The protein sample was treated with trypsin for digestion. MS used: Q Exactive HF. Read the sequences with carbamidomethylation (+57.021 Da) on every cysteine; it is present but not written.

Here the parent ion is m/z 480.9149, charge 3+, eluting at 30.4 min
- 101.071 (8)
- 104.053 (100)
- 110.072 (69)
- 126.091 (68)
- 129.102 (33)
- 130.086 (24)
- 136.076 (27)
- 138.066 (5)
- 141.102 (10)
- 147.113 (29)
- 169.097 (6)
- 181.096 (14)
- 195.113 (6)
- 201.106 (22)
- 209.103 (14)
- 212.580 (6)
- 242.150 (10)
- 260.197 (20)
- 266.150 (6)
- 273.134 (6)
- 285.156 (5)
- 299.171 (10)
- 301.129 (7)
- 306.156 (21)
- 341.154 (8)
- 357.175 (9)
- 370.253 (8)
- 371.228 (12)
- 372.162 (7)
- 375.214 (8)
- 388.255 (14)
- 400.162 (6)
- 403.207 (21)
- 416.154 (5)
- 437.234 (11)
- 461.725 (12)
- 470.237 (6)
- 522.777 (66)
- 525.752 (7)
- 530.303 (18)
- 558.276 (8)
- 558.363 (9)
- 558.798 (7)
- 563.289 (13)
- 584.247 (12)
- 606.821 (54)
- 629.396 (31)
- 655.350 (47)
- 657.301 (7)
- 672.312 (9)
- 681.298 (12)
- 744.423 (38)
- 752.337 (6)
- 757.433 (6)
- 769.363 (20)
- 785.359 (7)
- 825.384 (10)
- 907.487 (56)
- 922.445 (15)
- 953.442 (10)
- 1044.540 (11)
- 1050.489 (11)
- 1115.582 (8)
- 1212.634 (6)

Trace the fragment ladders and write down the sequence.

The neutral mass calculated from the precursor m/z 480.9149 and charge 3+ is 1439.723 Da.

Take water plus a proton (19.018) as the start and read the y series from the C-terminus:
y1 147.113: +128.095 = K
y2 260.197: +113.084 = L/I
y3 388.255: +128.058 = Q
y? 558.363: +170.108 = a gap that fits A + V, or G + L/I (order open)
y? 629.396: +71.033 = A
y? 744.423: +115.027 = D
y? 907.487: +163.064 = Y
y? 1044.540: +137.053 = H
y? 1115.582: +71.042 = A
y? 1212.634: +97.052 = P
Mass difference, last y ion to MH+: 228.10 = a gap that fits D + L/I, or E + V, or M + P, or N + N (order open)

Combined: [gap 228.10]PAHYDA[gap 170.108]QLK. These steps give only the mass of each gap. I and L are not distinguished.

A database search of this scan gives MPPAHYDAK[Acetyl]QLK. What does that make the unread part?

MP accounts for the 228.10 gap (calc. 228.093).
K[Acetyl] accounts for the 170.108 gap (calc. 170.106).
The peptide's calculated mass is 1439.723 Da.

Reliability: 99%
Ion assignments:
m/z 101.071: imm Q
m/z 104.053: imm M
m/z 110.072: imm H
m/z 126.091: imm K(ac)-NH3
m/z 129.102: y1-H2O
m/z 130.086: y1-NH3
m/z 136.076: imm Y
m/z 141.102: int PA-CO
m/z 147.113: y1
m/z 169.097: int PA
m/z 195.113: int PP
m/z 201.106: a2
m/z 209.103: int AH
m/z 242.150: int AK[Acetyl]
m/z 260.197: y2
m/z 266.150: int PPA
m/z 273.134: int HY-CO
m/z 299.171: int K[Acetyl]Q
m/z 301.129: int HY
m/z 306.156: int PAH
m/z 357.175: int DAK[Acetyl]
m/z 371.228: y3-NH3
m/z 388.255: y3
m/z 403.207: int PPAH
m/z 416.154: int HYD
m/z 437.234: y11^3
m/z 522.777: y8^2
m/z 558.363: y4
m/z 584.247: int PAHYD
m/z 606.821: y10^2
m/z 629.396: y5
m/z 655.350: y11^2
m/z 681.298: int PPAHYD
m/z 744.423: y6
m/z 907.487: y7
m/z 1044.540: y8
m/z 1115.582: y9
m/z 1212.634: y10